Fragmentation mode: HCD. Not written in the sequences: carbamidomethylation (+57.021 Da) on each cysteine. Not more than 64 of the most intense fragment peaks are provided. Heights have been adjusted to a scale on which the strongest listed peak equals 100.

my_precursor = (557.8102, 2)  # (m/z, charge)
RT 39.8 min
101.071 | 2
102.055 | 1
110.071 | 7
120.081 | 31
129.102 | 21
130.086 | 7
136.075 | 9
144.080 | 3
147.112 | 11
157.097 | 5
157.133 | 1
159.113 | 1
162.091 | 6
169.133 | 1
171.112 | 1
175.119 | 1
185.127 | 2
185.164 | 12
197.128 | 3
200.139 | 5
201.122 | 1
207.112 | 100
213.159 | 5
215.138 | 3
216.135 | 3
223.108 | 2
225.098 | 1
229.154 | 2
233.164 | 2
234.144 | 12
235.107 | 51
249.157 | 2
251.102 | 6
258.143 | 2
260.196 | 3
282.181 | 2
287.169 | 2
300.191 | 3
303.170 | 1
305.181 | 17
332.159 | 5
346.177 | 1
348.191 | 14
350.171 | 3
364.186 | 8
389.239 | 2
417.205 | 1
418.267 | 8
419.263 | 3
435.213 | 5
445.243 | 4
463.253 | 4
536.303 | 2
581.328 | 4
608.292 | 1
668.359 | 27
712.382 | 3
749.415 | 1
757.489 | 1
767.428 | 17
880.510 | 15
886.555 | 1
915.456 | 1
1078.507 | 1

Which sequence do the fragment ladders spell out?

Since the precursor at m/z 557.8102 has charge 2+, its neutral mass is 1113.606 Da.

y ions read from the C-terminal end; the starting point is water plus a proton (19.018):
y1 147.112: +128.094 = K
y2 234.144: +87.032 = S
y3 305.181: +71.037 = A
y4 418.267: +113.086 = L/I
y5 581.328: +163.061 = Y
y6 668.359: +87.031 = S
y7 767.428: +99.069 = V
y8 880.510: +113.082 = L/I
Difference between MH+ and the last y ion: 234.10 = perhaps A + Y, or F + S, or H + P (order unknown)

Starting from a proton (1.007), the b series reads from the N-terminus:
b2 235.107: +234.100 = perhaps A + Y, or F + S, or H + P (order unknown)
b3 348.191: +113.084 = L/I

What the steps support is [234.100 Da]LVSYLASK; they leave the rest open. Read L as L or I.

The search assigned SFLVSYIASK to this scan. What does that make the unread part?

234.100 Da is SF, whose residues add up to 234.100.
The whole peptide comes to 1113.607 Da, against 1113.606 measured.

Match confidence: 99%
Labelled peaks: F immonium 120.081 | y1-H2O 129.102 | y1-NH3 130.086 | Y immonium 136.075 | y1 147.112 | internal-IA-CO 157.133 | internal-IA 185.127 | internal-LV-CO 185.164 | a2 207.112 | internal-LV 213.159 | y2-H2O 216.135 | internal-SY-CO 223.108 | y2 234.144 | b2 235.107 | internal-SY 251.102 | internal-LVS-H2O 282.181 | y3-H2O 287.169 | internal-LVS 300.191 | y3 305.181 | internal-VSY-H2O 332.159 | internal-SYI-H2O 346.177 | b3 348.191 | internal-VSY 350.171 | internal-SYI 364.186 | y4 418.267 | internal-LVSY 463.253 | y5 581.328 | y6 668.359 | y7-H2O 749.415 | y7 767.428 | y8 880.510